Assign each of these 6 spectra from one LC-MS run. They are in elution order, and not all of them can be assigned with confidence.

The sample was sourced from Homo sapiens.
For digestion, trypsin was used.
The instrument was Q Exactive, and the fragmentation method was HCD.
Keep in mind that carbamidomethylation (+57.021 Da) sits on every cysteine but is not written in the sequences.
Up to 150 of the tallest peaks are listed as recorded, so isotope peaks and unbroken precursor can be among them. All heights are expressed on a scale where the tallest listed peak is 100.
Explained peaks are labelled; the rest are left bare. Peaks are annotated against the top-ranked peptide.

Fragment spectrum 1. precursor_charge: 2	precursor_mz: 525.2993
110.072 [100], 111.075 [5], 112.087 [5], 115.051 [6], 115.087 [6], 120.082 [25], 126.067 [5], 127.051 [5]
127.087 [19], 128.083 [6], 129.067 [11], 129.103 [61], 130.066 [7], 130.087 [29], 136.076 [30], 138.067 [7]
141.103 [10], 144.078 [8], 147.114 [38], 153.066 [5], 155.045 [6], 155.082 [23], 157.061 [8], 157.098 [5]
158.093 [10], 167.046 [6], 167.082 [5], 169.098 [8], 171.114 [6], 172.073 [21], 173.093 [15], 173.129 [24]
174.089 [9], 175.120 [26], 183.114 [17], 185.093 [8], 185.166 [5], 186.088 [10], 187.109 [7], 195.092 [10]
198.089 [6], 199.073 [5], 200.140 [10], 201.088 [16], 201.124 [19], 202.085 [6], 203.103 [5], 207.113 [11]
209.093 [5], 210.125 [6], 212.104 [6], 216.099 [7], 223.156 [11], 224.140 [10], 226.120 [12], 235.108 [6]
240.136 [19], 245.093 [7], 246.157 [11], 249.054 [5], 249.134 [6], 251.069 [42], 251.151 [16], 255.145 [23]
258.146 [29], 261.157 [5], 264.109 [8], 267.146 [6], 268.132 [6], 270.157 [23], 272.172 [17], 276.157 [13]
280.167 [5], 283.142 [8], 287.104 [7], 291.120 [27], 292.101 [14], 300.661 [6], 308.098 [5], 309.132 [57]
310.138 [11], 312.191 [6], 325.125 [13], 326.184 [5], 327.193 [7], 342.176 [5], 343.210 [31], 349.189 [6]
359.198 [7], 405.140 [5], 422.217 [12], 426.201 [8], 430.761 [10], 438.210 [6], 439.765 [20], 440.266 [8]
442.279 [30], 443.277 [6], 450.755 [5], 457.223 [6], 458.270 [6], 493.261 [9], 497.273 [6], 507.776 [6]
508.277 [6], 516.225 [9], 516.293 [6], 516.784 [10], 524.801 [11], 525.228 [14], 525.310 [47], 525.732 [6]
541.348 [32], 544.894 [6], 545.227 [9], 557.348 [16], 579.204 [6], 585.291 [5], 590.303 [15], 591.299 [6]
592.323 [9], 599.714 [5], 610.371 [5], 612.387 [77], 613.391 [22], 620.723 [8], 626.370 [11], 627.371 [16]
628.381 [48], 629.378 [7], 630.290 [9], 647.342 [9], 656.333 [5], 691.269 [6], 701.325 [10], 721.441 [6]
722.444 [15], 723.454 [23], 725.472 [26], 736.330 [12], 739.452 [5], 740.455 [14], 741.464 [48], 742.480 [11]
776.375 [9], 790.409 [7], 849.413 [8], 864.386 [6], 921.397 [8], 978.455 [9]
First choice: no confident match

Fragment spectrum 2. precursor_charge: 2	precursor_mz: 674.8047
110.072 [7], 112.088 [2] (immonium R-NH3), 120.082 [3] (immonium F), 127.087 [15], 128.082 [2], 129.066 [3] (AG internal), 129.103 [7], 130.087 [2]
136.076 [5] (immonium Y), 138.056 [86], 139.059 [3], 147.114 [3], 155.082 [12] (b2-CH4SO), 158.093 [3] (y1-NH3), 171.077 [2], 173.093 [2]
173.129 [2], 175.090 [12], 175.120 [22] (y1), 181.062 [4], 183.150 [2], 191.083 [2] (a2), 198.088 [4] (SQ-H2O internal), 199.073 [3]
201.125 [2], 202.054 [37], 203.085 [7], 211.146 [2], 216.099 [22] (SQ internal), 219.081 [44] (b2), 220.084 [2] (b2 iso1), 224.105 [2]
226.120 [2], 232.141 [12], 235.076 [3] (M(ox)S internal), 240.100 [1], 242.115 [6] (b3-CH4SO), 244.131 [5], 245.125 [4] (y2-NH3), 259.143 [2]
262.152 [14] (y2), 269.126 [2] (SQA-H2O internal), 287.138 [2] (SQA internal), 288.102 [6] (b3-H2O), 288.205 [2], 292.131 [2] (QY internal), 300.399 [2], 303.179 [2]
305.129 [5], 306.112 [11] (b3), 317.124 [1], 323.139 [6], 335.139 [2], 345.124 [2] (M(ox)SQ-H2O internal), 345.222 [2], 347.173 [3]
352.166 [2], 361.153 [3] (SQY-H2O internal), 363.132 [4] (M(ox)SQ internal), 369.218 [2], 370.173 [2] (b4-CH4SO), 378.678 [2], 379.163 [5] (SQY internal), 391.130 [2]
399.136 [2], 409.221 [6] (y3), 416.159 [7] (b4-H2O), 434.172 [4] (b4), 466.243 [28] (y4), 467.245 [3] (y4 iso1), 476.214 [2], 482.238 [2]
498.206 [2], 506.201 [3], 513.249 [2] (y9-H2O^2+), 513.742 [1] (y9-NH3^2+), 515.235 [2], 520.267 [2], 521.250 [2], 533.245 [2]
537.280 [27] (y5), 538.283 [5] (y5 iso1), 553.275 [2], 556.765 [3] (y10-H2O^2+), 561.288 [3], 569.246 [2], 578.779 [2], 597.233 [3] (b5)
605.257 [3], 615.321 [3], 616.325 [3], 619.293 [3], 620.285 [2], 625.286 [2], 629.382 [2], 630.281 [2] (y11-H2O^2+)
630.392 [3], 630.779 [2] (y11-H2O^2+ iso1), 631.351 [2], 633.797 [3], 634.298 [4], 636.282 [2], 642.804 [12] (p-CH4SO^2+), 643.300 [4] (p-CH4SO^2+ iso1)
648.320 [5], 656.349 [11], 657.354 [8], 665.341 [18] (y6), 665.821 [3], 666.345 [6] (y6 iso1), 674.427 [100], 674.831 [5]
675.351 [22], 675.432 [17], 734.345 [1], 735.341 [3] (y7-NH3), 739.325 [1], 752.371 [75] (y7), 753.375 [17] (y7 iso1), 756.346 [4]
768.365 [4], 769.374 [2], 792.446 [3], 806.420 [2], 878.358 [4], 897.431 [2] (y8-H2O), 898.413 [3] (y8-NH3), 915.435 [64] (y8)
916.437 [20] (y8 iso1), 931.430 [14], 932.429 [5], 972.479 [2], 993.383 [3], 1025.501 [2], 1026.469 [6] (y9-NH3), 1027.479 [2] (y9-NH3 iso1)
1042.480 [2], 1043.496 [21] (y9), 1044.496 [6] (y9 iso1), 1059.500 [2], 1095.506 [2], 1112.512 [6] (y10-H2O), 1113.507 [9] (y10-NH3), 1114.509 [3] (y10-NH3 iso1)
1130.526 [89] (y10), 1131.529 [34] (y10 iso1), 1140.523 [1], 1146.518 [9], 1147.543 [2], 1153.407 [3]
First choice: AM(ox)SQYSQAGFSR (prob. 99%)
Theoretical neutral mass: 1347.5877 Da
Precursor error: +5.3 ppm
Species: Homo sapiens

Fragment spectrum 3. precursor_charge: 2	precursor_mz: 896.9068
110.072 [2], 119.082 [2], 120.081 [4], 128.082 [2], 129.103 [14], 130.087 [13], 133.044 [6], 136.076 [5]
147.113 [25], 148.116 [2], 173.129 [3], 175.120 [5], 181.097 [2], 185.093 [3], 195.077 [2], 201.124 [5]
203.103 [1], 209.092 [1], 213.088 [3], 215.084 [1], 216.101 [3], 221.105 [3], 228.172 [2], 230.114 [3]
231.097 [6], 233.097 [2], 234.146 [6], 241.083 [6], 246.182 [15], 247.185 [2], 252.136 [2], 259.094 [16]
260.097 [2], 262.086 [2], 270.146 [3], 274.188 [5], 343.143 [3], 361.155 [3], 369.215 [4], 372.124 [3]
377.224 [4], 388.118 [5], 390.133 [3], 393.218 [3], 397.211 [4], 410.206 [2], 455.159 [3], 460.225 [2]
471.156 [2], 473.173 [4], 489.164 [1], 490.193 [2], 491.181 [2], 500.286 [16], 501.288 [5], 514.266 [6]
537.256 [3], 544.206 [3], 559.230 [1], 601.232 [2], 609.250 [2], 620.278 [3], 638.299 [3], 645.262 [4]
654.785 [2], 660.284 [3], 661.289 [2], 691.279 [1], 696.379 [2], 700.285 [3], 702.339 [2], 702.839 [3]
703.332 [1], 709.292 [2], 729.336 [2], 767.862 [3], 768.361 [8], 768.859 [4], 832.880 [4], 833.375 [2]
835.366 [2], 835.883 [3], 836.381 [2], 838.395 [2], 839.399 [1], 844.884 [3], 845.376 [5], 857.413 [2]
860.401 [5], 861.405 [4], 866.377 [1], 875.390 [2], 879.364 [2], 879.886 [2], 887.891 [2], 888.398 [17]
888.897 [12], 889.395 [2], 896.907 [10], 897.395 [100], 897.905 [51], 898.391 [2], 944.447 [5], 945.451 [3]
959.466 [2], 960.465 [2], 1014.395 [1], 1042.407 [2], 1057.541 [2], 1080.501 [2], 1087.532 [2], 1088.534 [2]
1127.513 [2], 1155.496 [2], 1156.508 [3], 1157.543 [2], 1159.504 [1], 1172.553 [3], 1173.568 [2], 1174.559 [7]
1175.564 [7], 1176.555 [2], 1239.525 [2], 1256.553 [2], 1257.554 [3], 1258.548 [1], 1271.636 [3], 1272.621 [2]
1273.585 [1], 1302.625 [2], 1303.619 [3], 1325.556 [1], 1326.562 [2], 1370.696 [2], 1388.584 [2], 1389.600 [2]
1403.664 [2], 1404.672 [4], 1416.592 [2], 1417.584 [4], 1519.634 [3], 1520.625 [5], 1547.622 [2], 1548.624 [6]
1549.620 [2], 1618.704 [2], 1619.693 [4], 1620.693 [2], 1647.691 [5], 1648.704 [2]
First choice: unknown

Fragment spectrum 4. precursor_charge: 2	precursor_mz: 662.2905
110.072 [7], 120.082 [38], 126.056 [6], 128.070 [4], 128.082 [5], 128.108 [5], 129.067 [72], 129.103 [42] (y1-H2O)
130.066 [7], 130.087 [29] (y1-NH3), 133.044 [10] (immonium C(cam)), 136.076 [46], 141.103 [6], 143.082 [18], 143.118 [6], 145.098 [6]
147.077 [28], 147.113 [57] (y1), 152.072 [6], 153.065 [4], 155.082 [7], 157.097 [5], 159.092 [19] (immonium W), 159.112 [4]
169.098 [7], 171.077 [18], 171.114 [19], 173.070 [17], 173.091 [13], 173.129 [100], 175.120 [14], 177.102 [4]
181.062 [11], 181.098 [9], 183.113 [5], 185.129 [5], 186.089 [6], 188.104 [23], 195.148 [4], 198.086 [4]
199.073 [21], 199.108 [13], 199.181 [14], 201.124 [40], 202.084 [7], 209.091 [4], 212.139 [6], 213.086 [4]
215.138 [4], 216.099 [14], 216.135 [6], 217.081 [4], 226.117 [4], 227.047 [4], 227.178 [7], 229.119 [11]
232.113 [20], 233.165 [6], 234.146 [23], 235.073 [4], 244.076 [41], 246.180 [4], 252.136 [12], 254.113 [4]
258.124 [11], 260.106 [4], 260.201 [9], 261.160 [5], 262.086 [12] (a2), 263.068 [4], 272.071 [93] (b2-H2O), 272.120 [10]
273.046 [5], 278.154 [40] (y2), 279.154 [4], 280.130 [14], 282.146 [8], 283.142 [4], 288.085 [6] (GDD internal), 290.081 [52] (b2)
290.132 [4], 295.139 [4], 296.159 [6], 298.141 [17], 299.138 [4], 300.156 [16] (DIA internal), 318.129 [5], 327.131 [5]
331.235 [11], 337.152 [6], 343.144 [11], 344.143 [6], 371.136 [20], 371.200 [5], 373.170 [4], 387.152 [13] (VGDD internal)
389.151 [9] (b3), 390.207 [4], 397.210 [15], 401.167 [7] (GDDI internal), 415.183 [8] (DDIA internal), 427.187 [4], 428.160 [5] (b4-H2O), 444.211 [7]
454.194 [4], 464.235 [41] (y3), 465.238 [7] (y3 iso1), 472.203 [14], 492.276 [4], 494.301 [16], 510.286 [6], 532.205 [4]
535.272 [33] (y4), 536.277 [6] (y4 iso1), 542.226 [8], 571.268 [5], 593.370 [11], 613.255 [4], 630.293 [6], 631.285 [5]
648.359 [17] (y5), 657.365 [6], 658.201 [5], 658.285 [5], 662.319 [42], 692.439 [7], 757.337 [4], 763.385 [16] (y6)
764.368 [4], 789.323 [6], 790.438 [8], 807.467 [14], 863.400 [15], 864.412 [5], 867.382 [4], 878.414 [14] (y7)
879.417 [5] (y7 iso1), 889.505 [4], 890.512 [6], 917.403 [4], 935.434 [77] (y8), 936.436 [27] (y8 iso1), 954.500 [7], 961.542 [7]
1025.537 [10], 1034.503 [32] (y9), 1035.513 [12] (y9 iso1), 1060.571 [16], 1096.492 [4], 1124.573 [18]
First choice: ECVGDDIAWMK (prob. 99%)
Theoretical neutral mass: 1322.5635 Da
Precursor error: +2.2 ppm
Species: Homo sapiens

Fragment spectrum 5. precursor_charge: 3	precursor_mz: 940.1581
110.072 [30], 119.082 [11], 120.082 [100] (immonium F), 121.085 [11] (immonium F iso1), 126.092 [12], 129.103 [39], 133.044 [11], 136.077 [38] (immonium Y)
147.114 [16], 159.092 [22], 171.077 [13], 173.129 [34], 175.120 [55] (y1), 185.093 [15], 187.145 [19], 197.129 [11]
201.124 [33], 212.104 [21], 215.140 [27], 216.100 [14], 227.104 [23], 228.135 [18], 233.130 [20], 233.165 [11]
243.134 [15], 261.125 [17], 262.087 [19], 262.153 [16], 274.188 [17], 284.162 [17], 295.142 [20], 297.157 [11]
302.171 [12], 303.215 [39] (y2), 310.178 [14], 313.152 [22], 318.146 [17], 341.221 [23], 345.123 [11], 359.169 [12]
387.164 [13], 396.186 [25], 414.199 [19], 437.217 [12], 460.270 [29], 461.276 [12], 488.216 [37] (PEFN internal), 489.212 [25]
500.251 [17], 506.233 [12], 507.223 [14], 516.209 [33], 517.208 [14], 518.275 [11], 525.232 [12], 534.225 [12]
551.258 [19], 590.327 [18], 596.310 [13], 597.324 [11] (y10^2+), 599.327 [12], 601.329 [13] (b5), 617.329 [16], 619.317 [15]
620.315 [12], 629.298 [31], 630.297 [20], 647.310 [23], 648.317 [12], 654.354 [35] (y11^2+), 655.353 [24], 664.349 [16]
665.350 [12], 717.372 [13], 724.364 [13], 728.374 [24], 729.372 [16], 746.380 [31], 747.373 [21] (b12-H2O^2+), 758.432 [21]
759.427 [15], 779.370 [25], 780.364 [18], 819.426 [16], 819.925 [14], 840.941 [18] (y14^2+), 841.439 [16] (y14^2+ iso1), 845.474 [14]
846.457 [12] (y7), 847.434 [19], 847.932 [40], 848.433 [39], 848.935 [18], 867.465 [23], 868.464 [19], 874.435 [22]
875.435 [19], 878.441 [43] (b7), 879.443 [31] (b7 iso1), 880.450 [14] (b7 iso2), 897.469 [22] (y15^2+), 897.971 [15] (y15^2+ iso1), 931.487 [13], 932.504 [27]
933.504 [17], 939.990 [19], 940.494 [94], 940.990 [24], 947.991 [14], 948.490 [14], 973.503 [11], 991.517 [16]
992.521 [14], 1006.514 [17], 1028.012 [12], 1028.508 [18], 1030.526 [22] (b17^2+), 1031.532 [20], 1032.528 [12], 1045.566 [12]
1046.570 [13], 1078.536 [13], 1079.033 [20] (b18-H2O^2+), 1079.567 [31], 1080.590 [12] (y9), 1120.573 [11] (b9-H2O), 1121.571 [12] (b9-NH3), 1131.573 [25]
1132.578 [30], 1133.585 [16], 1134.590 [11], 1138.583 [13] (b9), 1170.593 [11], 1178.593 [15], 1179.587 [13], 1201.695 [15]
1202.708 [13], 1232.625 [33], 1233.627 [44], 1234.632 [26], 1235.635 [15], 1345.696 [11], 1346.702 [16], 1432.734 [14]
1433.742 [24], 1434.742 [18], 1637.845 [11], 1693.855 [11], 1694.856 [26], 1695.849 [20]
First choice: TEKLENYFIPEFNLFSSN(deam)LIDKR (prob. 30%); alternatively TEKLENYFIPEFN(deam)LFSSNLIDKR (prob. 15%)

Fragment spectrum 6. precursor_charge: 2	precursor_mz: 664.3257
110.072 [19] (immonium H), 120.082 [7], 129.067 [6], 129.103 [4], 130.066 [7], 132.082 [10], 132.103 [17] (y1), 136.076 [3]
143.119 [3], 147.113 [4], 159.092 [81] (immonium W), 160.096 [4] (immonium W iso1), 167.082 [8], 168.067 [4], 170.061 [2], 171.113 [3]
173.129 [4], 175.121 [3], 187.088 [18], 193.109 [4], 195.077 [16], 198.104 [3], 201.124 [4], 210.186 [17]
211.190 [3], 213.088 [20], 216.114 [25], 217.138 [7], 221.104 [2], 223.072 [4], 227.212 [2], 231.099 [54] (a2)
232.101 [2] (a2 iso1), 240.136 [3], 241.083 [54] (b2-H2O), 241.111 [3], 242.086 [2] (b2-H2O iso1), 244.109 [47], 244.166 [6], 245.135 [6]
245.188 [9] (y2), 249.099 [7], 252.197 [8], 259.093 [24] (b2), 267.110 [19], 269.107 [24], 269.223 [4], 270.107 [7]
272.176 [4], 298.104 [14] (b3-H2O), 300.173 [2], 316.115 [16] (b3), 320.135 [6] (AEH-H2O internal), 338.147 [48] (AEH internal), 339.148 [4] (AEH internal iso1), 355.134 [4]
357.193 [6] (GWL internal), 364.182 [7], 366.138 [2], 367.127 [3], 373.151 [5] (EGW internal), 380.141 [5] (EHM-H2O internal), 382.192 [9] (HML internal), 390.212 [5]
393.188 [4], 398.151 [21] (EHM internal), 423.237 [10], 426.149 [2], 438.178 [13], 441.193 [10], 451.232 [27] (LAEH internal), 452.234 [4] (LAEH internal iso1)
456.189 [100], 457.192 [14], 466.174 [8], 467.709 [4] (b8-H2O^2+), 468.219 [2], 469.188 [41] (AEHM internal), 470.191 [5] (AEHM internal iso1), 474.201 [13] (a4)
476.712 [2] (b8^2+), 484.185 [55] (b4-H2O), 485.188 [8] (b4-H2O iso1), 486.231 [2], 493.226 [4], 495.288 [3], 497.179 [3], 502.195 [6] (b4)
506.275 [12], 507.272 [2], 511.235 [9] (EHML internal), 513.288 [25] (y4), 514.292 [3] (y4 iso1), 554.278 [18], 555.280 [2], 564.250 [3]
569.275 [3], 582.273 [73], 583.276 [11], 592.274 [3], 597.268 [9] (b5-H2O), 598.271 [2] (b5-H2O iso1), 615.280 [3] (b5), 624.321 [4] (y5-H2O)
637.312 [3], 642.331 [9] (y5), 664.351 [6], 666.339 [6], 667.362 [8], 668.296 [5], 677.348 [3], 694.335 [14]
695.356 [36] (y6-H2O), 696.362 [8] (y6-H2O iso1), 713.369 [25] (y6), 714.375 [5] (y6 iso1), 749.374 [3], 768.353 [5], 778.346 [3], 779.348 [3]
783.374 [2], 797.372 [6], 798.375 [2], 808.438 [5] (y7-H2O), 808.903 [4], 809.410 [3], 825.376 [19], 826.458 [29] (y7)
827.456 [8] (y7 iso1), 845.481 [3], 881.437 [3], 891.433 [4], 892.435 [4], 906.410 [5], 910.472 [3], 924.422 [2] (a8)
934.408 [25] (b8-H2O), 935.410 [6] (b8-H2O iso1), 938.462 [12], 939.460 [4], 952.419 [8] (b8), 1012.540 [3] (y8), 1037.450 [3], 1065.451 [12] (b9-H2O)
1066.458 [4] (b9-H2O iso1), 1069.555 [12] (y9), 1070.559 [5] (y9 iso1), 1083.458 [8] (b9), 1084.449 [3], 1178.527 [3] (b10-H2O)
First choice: EEGWLAEHMLI (prob. 99%)
Theoretical neutral mass: 1326.6278 Da
Precursor error: +6.8 ppm
Species: Homo sapiens